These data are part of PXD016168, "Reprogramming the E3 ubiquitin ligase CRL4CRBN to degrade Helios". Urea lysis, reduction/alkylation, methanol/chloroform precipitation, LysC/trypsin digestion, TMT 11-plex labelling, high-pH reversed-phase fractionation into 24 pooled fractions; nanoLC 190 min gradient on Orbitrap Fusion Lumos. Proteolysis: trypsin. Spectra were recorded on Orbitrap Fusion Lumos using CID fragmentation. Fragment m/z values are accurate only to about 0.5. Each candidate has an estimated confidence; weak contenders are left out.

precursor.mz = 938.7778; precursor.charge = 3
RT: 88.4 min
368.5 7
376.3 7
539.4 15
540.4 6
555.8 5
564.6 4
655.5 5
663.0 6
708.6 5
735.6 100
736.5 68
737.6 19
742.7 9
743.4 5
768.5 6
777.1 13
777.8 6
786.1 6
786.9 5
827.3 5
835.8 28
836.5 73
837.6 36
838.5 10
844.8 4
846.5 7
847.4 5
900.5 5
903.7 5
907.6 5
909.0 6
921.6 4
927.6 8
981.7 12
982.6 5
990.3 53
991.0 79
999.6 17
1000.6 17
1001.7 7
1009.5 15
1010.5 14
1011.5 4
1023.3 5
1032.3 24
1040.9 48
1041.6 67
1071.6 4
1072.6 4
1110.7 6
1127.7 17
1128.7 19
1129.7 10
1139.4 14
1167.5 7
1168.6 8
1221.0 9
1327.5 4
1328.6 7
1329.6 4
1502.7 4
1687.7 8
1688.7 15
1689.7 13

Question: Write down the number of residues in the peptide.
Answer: Number of residues: 20.

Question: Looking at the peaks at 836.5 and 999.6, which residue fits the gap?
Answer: Between the peaks lies a gap of 163.1, matching tyrosine (Y), for which the residue mass is 163.1.

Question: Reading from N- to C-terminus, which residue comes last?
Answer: Lysine, symbol K.

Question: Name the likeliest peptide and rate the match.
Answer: (+229.16)-ENEEDYGTC(+57.02)SSSVQYTPVYK(+229.16) [0.99]

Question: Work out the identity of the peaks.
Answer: 376.3 [y1] | 539.4 [y2] | 735.6 [y4] | 368.5 [y4++] | 836.5 [y5] | 999.6 [y6] | 1127.7 [y7] | 564.6 [y7++] | 903.7 [y14++] | 846.5 [b5] | 1009.5 [b6] | 1167.5 [b8] | 1327.5 [b9] | 1687.7 [b13] | 990.3 [b15++] | 1040.9 [b16++] | 1110.7 [y7-NH3] | 742.7 [b11-H2O++] | 981.7 [y6-H2O or b15-NH3++] | 540.4 [y2 iso1] | 837.6 [y5 iso1]

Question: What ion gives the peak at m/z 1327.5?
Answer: For m/z 1327.5, the assignment is b9: the first 9 residues (ENEEDYGTC), charge 1+.

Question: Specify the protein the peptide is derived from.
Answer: DENN domain-containing protein 1B (DENND1B, Q6P3S1), residues 470 to 489.

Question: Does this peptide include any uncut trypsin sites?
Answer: Missed cleavages: none.

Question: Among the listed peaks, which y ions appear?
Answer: y1, y2, y4, y5, y6, y7 and y14.